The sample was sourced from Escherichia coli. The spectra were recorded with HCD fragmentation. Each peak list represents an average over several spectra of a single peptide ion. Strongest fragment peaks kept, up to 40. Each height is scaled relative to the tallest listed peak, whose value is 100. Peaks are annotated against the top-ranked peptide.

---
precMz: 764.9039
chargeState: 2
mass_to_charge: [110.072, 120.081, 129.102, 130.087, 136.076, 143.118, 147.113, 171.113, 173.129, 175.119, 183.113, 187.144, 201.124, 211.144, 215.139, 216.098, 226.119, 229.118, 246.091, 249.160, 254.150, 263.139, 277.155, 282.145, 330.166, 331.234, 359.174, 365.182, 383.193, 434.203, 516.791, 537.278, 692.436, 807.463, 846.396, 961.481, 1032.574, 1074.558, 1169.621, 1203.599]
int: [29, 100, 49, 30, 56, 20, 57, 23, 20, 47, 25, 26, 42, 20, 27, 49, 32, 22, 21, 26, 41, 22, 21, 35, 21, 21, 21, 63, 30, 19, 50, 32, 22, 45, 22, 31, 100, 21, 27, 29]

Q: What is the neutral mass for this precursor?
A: That works out to 1527.793 Da: (m/z − 1.00728) × 2.

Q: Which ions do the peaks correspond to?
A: 120.08: Imm-F | 129.10: y1-H2O | 130.09: y1-NH3 | 143.12: AV-CO internal | 147.11: y1 | 171.11: AV internal | 173.13: VT-CO internal | 183.11: VT-H2O internal | 187.14: TL-CO internal | 201.12: VT internal | 215.14: TL internal | 216.10: TN internal | 226.12: PQ internal | 254.15: a3 | 282.15: b3 | 330.17: N[Deamidated]TL internal | 331.23: y3 | 365.18: b4-H2O | 383.19: b4 | 516.79: y9++ | 692.44: y6 | 807.46: y7 | 1032.57: y9

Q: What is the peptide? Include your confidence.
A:
* Q[Gln->pyro-Glu]AVTNPQN[Deamidated]TLFAIK [0.99]

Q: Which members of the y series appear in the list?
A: y1, y3, y6, y7 and y9.

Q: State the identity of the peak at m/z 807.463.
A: The ion at m/z 807.463 is y7, corresponding to the last 7 residues (NTLFAIK), charge 1+.

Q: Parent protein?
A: Chaperone protein DnaK (dnaK, P0A6Y8), residues 57 to 70.